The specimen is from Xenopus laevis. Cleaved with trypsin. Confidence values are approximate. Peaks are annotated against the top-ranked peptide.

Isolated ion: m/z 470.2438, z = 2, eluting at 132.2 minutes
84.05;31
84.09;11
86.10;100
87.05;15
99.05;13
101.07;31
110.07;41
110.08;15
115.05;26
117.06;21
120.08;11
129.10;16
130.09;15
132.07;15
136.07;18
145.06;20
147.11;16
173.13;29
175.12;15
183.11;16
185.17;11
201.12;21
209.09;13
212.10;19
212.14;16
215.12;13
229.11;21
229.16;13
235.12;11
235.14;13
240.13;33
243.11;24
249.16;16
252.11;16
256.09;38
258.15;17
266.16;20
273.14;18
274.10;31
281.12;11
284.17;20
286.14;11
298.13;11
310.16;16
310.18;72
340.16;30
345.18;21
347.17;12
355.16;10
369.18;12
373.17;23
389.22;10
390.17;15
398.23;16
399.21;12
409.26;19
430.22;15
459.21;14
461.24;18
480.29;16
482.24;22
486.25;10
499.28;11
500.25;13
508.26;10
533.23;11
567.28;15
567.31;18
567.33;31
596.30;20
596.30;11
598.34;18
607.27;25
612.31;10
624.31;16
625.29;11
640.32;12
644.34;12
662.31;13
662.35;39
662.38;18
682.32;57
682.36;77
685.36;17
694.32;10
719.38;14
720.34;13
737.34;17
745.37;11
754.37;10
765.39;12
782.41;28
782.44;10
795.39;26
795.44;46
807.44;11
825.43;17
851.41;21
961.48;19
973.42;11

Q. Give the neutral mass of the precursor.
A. 938.473 Da. Working: subtract the proton mass 1.00728 from the m/z, then multiply by 2.

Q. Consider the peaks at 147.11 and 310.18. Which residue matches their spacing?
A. The gap comes to 163.07. The residue that fits is tyrosine (Y), residue mass 163.06.

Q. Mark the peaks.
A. {"y1 +K": 147.11, "y2 +Y": 310.18, "y3 +V": 409.26, "y4 +A": 480.29, "y5 +S": 567.31, "y6 +D": 682.32, "y7 +L": 795.44, "y7(2+)": 398.23, "b2 +GS": 145.06, "b3 +L": 258.15, "b4 +D": 373.17, "y1-H2O": 129.10, "y1-NH3": 130.09, "y7-H2O(2+)": 389.22, "b3-H2O": 240.13, "b4-H2O": 355.16, "b7-H2O": 612.31, "a2": 117.06, "a4": 345.18, "precursor-H2O(2+)": 461.24, "imm. L/I": 86.10, "imm. Y": 136.07}

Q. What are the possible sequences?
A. GSLDSAVYK (high)

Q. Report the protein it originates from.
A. Tetraspanin (cd82.L, Q6IP10), residues 193 to 201.

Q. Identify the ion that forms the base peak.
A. The ion imm. L/I accounts for m/z 86.10: the immonium ion of leucine or isoleucine.

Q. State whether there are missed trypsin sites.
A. No.

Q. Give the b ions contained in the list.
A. b2, b3 and b4.